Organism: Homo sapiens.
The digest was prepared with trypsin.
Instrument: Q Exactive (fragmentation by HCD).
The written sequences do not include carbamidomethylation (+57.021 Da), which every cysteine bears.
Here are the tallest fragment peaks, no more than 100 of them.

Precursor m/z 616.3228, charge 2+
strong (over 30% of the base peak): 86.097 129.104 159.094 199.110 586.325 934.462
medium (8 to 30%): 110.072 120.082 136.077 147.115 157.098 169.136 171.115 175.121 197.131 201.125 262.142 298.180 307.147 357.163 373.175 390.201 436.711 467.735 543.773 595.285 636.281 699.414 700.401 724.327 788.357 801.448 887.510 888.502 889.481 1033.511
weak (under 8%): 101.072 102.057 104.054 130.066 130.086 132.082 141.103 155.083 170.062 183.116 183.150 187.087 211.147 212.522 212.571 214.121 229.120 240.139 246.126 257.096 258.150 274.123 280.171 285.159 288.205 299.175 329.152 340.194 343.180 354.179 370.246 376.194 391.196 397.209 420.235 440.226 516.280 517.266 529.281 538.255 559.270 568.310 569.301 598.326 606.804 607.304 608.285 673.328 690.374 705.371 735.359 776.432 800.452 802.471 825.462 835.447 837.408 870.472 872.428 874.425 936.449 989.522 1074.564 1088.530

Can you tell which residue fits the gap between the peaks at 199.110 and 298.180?
Measured gap 99.070 versus residue mass 99.068: a match to valine (V).

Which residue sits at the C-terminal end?
Lysine, i.e. K.

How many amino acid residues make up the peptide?
Length: 11 residues.

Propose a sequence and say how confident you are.
TPVPLEGFEDK (confident)

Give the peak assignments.
Imm-L/I at 86.097, Imm-E at 102.057, Imm-F at 120.082, y1-18 at 129.104, y1-17 at 130.086, y1 at 147.115, a2 at 171.115, b2 at 199.110, y2 at 262.142, b3-18 at 280.171, b3 at 298.180, y3-18 at 373.175, y8^2 at 467.735, y9^2 at 517.266, y4 at 538.255, y5 at 595.285, PLEGFE internal at 673.328, y6 at 724.327, y7 at 837.408, y8 at 934.462

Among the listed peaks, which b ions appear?
b2 and b3.

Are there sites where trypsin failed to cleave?
No, none.

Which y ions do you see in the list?
y1, y2, y4, y5, y6, y7, y8 and y9.